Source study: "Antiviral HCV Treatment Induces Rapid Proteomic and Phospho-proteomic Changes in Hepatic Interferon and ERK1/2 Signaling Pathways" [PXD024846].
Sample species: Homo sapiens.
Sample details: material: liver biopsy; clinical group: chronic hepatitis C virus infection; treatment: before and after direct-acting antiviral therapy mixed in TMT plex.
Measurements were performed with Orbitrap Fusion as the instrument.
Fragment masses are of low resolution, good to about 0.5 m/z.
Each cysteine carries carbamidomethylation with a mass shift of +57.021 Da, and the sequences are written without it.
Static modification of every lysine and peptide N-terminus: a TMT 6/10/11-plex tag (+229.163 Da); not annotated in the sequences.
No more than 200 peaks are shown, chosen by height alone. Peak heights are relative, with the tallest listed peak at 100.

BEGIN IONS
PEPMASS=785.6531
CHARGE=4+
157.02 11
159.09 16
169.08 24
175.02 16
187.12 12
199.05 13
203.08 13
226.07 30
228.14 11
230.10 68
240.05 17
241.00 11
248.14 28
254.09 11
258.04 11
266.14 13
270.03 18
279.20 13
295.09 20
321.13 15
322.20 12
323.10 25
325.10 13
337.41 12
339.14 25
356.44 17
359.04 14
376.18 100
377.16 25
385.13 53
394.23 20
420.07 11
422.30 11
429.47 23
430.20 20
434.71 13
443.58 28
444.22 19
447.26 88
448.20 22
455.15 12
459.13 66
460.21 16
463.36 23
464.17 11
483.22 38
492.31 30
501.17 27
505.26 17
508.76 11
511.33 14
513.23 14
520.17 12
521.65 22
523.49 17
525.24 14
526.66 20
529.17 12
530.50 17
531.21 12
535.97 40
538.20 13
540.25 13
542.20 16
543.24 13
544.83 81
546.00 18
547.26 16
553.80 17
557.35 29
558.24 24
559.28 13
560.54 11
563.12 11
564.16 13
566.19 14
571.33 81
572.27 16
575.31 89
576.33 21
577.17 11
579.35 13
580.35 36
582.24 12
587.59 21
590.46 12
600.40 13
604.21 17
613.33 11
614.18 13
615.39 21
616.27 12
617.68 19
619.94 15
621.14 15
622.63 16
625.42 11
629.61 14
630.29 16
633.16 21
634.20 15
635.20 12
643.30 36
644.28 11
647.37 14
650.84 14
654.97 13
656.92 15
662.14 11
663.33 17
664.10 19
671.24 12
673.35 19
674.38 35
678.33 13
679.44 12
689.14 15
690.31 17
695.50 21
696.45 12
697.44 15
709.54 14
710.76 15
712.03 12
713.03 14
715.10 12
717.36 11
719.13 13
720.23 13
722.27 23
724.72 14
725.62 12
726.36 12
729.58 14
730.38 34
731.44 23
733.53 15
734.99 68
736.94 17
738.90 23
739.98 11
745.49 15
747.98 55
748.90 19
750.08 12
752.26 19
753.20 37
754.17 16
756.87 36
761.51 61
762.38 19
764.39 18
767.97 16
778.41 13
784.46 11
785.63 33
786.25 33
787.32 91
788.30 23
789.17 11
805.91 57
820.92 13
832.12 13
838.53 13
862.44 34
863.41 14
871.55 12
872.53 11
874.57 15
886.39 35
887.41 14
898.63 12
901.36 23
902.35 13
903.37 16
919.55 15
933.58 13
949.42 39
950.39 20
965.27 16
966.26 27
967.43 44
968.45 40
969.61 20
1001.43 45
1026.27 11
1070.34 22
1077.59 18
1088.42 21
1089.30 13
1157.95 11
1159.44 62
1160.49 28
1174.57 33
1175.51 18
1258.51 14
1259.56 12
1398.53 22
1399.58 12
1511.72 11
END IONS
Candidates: {"TQPSSGVDSAVGTLPATS(ph)PQSTSVQAK": 0.85, "TQPSSGVDSAVGTLPAT(ph)SPQSTSVQAK": 0.05}
Too few site-determining ions to place the modification firmly.
Modifications: phosphorylation on S18 | Calculated mass: 3138.5851 Da | Precursor error: -0.6 ppm | Share of listed intensity explained: 25% | Backbone bonds with an ion: 17 of 26 | Protein: Treacle protein (TCOF1, Q13428) | Protein positions: 1094-1120 | Residues the ladder does not order: T1-Q2, P3-S4, G6-V7, G12-L14, P15-S18, T22-S23
Labelled peaks for the leading candidate: 376.18 [y1], 447.26 [y2], 575.31 [y3], 674.38 [y4], 862.44 [y6], 949.42 [y7], 1077.59 [y8], 1174.57 [y9], 805.91 [y13^2+], 459.13 [b2], 643.30 [b4], 730.38 [b5], 886.39 [b7], 1001.43 [b8], 1088.42 [b9], 1159.44 [b10], 1258.51 [b11], 430.20 [y2-NH3], 538.20 [b3-H2O], 756.87 [y13-H3PO4^2+ or b14-H2O^2+], 377.16 [y1 isotope], 448.20 [y2 isotope], 460.21 [b2 isotope], 576.33 [y3 isotope], 644.28 [b4 isotope], 863.41 [y6 isotope], 887.41 [b7 isotope], 950.39 [y7 isotope], 1089.30 [b9 isotope], 1160.49 [b10 isotope], 1175.51 [y9 isotope], 1259.56 [b11 isotope]